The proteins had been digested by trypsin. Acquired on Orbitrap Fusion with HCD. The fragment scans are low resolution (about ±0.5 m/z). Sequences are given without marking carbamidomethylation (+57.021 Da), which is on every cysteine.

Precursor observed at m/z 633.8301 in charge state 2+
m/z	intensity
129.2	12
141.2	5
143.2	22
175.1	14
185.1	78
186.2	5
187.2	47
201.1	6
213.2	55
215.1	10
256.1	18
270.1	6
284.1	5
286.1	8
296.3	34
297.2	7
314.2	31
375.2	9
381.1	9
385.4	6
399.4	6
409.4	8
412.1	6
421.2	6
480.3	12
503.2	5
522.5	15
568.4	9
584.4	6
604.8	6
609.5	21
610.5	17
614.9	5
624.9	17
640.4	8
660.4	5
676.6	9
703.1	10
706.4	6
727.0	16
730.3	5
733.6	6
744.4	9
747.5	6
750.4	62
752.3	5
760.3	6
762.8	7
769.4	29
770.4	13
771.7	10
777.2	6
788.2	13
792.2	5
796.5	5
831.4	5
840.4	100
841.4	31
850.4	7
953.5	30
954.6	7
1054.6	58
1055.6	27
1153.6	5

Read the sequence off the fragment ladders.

Charge 2+ and m/z 633.8301 put the neutral mass of the precursor at 1265.646 Da.

y series, reading in from the C-terminus, initial value water plus a proton (19.018):
y1 175.1: +156.1 = R
y3 375.2: +200.1 = possibly A + E, or L/I + S, or T + V (order not shown)
y4 522.5: +147.3 = F
y5 609.5: +87.0 = S
y6 769.4: +159.9 = C(+57.02)
y7 840.4: +71.0 = A
y8 953.5: +113.1 = L/I
y9 1054.6: +101.1 = T
y10 1153.6: +99.0 = V
End of the y ladder to MH+: 113.1 = L/I

b ions: N-terminus first, starting mass one proton (1.007):
b2 213.2: +212.2 = possibly D + P, or L/I + V (order not shown)
b3 314.2: +101.0 = T

Result: LVTLACSF[200.1 Da]R, incomplete where a mass is shown. Read L as L or I.

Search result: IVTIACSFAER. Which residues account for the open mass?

- AE: calculated 200.080, observed 200.1
The peptide's calculated mass is 1265.644 Da.

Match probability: 99%
Interpreted peaks:
| m/z | ion |
|---|---|
| 175.1 | y1 |
| 185.1 | a2 |
| 213.2 | b2 |
| 286.1 | a3 or y2-H2O |
| 296.3 | b3-H2O |
| 314.2 | b3 |
| 375.2 | y3 |
| 385.4 | y6²⁺ |
| 399.4 | a4 |
| 409.4 | b4-H2O |
| 480.3 | b5-H2O |
| 522.5 | y4 |
| 568.4 | y10-H2O²⁺ |
| 609.5 | y5 |
| 624.9 | precursor-H2O²⁺ |
| 640.4 | b6-H2O |
| 752.3 | y6-NH3 |
| 769.4 | y6 |
| 770.4 | y6 13C |
| 840.4 | y7 |
| 841.4 | y7 13C |
| 953.5 | y8 |
| 954.6 | y8 13C |
| 1054.6 | y9 |
| 1055.6 | y9 13C |
| 1153.6 | y10 |